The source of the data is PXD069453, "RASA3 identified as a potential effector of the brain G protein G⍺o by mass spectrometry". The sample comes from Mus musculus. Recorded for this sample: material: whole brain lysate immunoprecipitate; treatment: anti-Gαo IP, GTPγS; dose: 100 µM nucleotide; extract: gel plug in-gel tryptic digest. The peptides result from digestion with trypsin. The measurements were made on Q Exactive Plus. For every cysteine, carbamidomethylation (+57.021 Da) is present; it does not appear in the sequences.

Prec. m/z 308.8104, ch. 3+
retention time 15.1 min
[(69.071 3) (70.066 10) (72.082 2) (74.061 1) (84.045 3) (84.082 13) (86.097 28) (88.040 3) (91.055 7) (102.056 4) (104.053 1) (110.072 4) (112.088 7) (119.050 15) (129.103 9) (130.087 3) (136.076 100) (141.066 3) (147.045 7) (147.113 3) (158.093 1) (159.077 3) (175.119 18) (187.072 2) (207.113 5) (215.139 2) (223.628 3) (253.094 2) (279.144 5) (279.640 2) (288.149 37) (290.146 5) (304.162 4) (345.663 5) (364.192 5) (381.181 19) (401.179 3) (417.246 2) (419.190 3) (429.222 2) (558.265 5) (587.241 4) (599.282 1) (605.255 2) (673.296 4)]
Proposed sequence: YADERDR 0.99
Modified residues: none
Chemical formula: C37H57N13O15
Calculated mass: 923.4097 Da
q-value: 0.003
Protein: Myosin-11 (Myh11, O08638)
Protein's organism: Mus musculus
Fragment annotation: 84.045 = imm E-H2O, 88.040 = imm D, 102.056 = imm E, 112.088 = imm R-NH3, 136.076 = imm Y, 158.093 = y1-NH3, 159.077 = int. AD-CO, 175.119 = y1, 187.072 = int. AD, 207.113 = a2, 223.628 = y3++, 279.144 = y4-H2O++, 279.640 = y4-NH3++, 288.149 = y4++, 290.146 = y2, 345.663 = y5++, 381.181 = y6++, 401.179 = int. DER, 429.222 = y3-NH3, 558.265 = y4-NH3, 673.296 = y5-NH3